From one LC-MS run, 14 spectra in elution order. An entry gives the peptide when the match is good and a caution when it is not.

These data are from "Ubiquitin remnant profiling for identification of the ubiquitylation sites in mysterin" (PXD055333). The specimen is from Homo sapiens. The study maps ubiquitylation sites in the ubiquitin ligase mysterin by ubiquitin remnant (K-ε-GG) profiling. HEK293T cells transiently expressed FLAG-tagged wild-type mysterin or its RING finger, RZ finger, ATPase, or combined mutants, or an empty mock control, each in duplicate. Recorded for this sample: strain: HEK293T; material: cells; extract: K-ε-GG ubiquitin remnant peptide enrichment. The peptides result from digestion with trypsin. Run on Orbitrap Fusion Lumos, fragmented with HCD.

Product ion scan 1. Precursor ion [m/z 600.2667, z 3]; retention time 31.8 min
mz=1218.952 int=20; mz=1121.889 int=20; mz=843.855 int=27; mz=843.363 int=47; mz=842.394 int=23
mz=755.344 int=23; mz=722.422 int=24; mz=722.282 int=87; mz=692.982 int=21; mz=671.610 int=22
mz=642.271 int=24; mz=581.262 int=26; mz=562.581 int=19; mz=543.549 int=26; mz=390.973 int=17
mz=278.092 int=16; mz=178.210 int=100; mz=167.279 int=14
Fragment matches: 755.34 [y6], 842.39 [y7], 642.27 [y11^2+], 722.28 [y12^2+], 843.36 [y13^2+]
Proposed sequence: IK(gg)C(cam)SGC(cam)HSYQESTK (strong)
Calculated mass: 1797.7774 Da; Taxon: Homo sapiens

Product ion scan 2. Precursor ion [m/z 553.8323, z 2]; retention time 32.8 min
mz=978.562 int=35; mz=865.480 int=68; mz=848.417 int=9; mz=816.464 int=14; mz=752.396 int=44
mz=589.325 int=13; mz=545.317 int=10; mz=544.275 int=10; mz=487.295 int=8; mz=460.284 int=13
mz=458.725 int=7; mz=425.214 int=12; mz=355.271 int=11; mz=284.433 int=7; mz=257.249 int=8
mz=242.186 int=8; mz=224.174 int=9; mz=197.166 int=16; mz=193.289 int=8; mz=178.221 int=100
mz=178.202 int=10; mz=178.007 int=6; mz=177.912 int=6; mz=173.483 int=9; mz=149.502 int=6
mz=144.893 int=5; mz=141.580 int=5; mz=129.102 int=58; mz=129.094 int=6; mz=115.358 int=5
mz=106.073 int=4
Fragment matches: 460.28 [y3], 589.33 [y4], 752.40 [y5], 865.48 [y6], 978.56 [y7], 242.19 [b2], 355.27 [b3], 129.10 [y1-H2O], 224.17 [b2-H2O], 545.32 [precursor-NH3^2+]
Proposed sequence: KLIYEK(gg)AK (strong); or KLIYEKAK(gg) (very weak)
Positional isomers that this scan does not fully resolve.
Calculated mass: 1105.6495 Da; Taxon: Homo sapiens

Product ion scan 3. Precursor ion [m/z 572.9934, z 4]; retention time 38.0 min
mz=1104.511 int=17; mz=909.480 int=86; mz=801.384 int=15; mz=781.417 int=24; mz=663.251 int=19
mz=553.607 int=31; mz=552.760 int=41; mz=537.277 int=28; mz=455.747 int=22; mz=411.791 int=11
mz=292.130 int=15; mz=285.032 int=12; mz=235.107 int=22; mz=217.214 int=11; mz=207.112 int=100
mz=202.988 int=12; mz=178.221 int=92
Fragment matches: 1104.51 [y8], 552.76 [y8^2+], 663.25 [b5]
Proposed sequence: KENC(cam)MYQAC(cam)PTQDC(cam)NK(gg)K (weak); or KENC(cam)MYQAC(cam)PTQDC(cam)NKK(gg) (very weak)
Positional isomers that this scan does not fully resolve.

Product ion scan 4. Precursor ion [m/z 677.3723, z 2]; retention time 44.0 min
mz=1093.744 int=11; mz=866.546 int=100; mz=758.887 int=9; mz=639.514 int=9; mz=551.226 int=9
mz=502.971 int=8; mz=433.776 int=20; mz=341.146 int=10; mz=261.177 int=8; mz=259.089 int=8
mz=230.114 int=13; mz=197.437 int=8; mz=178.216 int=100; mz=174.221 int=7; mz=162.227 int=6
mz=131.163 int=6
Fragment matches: 866.55 [y7], 433.78 [y7^2+], 259.09 [b2]
Proposed sequence: EETQPPVALK(gg)K (weak); or EETQPPVALKK(gg) (very weak)
Positional isomers that this scan does not fully resolve.

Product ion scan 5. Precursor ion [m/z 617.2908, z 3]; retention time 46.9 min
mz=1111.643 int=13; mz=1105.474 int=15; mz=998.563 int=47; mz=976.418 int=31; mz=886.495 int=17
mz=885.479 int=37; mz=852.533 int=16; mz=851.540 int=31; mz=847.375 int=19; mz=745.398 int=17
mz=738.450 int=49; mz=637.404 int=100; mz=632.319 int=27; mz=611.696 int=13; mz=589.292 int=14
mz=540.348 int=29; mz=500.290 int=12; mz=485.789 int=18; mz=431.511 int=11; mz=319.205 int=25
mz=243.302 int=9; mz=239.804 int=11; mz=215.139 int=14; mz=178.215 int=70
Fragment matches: 589.29 [y5], 847.38 [y7], 976.42 [y8], 1105.47 [y9], 632.32 [b4], 745.40 [b5]
Proposed sequence: K(gg)NFQLEEEEQNEAK (strong)
Calculated mass: 1848.8490 Da; Taxon: Homo sapiens

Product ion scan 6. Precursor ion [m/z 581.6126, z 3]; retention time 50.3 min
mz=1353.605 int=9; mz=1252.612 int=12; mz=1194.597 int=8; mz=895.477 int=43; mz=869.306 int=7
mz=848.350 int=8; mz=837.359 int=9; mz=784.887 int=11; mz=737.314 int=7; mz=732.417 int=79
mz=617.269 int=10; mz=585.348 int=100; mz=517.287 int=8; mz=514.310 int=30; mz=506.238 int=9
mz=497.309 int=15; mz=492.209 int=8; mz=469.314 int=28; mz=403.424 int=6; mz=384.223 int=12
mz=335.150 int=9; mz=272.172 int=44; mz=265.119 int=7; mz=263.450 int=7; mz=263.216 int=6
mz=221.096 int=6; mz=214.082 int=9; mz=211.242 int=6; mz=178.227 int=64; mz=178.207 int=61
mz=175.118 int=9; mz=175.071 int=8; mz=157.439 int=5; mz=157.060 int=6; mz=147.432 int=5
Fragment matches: 175.12 [y1], 272.17 [y2], 514.31 [y3], 585.35 [y4], 732.42 [y5], 895.48 [y6], 1194.60 [y10], 784.89 [y14^2+], 175.07 [b2], 492.21 [b5], 848.35 [b10], 157.06 [b2-H2O], 214.08 [b3-H2O]
Proposed sequence: SSGPYGGGGQYFAK(gg)PR (very strong)
Calculated mass: 1741.8172 Da; Taxon: Homo sapiens

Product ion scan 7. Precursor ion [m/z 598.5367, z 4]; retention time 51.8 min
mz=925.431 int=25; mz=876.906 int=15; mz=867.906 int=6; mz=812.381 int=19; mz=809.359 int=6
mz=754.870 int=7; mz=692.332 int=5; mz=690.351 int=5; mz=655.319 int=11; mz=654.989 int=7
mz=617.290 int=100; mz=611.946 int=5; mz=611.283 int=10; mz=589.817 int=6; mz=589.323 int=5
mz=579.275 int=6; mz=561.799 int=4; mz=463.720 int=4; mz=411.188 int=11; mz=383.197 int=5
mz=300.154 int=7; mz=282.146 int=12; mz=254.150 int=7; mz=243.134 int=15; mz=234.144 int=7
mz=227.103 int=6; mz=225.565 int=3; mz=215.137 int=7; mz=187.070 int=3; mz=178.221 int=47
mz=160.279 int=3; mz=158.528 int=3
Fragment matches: 234.14 [y2], 690.35 [y10^2+], 754.87 [y11^2+], 812.38 [y12^2+], 876.91 [y13^2+], 925.43 [y14^2+], 617.29 [y14^3+], 654.99 [y15^3+], 187.07 [b2], 300.15 [b3], 867.91 [y13-H2O^2+], 282.15 [b3-H2O], 411.19 [b4-H2O], 227.10 [PE internal], 243.13 [LE internal], 655.32 [y15^3+ 13C]
Proposed sequence: EGLELPEDEEEKK(gg)KMEESK (very weak); or EGLELPEDEEEKKK(gg)MEESK (very weak); or EGLELPEDEEEK(gg)KKMEESK (very weak)
Positional isomers that this scan does not fully resolve.

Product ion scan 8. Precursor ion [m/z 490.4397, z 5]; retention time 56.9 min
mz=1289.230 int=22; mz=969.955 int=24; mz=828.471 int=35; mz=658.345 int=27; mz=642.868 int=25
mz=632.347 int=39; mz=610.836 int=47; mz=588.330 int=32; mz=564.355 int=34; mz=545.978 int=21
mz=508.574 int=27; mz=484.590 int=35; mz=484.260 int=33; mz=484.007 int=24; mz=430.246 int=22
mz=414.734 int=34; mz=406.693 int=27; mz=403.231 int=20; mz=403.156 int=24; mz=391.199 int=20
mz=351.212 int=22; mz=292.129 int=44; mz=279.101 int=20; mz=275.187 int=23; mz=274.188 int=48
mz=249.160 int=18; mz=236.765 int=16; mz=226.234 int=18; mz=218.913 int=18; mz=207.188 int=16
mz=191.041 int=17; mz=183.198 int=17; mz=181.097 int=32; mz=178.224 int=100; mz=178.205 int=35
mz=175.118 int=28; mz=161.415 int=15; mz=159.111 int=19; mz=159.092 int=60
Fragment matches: 175.12 [y1], 274.19 [y2], 403.23 [y3], 292.13 [b2], 391.20 [b3], 159.09 [imm W]
Proposed sequence: YQVSWSLDHK(gg)SAHAGTYEVR (strong)
Calculated mass: 2447.1618 Da; Taxon: Homo sapiens

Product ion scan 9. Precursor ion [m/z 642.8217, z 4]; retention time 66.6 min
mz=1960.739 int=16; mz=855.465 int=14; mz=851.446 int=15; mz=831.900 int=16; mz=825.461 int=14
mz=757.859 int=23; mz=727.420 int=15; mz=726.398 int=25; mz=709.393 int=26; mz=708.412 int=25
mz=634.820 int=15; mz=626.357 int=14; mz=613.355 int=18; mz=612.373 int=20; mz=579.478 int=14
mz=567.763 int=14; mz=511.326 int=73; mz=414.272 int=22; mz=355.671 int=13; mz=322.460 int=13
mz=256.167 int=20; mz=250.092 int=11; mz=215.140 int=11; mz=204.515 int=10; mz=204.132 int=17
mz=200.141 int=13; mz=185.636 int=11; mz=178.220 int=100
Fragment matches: 204.13 [y2], 414.27 [y4], 511.33 [y5], 256.17 [y5^2+], 612.37 [y6], 613.36 [b5], 708.41 [y7-H2O], 709.39 [y7-NH3], 757.86 [b12-H2O^2+]
Proposed sequence: LKEIEK(gg)QDDMTSFYNTPPLGK (strong)
Calculated mass: 2567.2578 Da; Taxon: Homo sapiens

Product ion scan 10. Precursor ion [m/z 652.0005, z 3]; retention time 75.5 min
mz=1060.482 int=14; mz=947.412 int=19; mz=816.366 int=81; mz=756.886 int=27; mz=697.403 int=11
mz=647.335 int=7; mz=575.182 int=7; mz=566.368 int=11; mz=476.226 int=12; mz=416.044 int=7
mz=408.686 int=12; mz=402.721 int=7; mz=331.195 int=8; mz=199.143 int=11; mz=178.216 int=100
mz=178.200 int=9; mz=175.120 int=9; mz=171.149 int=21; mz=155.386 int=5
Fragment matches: 175.12 [y1], 476.23 [y3], 816.37 [y6], 408.69 [y6^2+], 947.41 [y7], 1060.48 [y8], 756.89 [y11^2+], 199.14 [b2], 171.15 [a2], 566.37 [PLK(gg)L internal], 697.40 [PLK(gg)LM internal]
Proposed sequence: VVDQPLK(gg)LMPQDWDR (very strong)
Calculated mass: 1952.9778 Da; Taxon: Homo sapiens

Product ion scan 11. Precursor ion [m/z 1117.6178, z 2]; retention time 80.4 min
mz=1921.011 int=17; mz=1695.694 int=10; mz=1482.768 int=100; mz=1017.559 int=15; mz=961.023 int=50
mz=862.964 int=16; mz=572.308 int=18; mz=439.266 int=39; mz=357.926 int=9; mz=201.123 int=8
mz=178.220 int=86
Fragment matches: 572.31 [y5], 1482.77 [y13], 862.96 [y14^2+], 1921.01 [y16], 961.02 [y16^2+], 1017.56 [y17^2+], 201.12 [b2], 439.27 [PVK(gg) internal]
Proposed sequence: SLLPVK(gg)PVEIEIETPEQAK (strong)
Calculated mass: 2233.2206 Da; Taxon: Homo sapiens

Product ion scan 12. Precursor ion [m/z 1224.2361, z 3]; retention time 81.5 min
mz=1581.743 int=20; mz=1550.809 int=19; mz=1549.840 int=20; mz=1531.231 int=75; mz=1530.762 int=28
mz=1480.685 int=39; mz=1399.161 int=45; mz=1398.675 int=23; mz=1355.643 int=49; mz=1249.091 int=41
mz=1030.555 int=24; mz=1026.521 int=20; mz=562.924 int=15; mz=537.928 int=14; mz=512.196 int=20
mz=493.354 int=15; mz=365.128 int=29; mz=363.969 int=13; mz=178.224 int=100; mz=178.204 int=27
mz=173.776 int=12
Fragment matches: 1030.56 [y8], 1026.52 [y19^2+], 1398.68 [y26^2+], 365.13 [b3], 512.20 [b4]
Proposed sequence: C(cam)FGFVTYSNVEEADAAMAASPHAVDGNTVELK(gg)R (weak)

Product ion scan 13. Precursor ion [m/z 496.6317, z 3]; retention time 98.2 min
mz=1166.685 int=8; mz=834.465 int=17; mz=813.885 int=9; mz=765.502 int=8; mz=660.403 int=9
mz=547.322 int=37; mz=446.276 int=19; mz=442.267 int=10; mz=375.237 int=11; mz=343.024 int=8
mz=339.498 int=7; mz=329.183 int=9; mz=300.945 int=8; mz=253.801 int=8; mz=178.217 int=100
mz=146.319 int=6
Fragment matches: 375.24 [y3], 446.28 [y4], 547.32 [y5], 660.40 [y6], 834.47 [y8], 442.27 [b4], 329.18 [ISQ internal]
Proposed sequence: LISQIVSSITASLR (strong)
Calculated mass: 1486.8719 Da

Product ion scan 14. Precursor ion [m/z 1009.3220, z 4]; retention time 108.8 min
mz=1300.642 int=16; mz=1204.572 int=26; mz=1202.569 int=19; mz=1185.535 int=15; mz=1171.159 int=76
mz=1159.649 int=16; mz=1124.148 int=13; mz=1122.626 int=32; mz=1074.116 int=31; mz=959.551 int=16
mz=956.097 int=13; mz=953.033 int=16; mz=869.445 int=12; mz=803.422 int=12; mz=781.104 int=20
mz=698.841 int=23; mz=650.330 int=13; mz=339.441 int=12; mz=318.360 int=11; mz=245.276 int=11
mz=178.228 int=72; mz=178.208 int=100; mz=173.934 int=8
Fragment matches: 1074.12 [y19^2+], 1122.63 [y20^2+], 1171.16 [y21^2+], 781.10 [y21^3+], 1159.65 [b10]
Proposed sequence: VK(gg)QGFALSTLPPVQLPPPPPSPEILMQQFLGRPLVK (weak)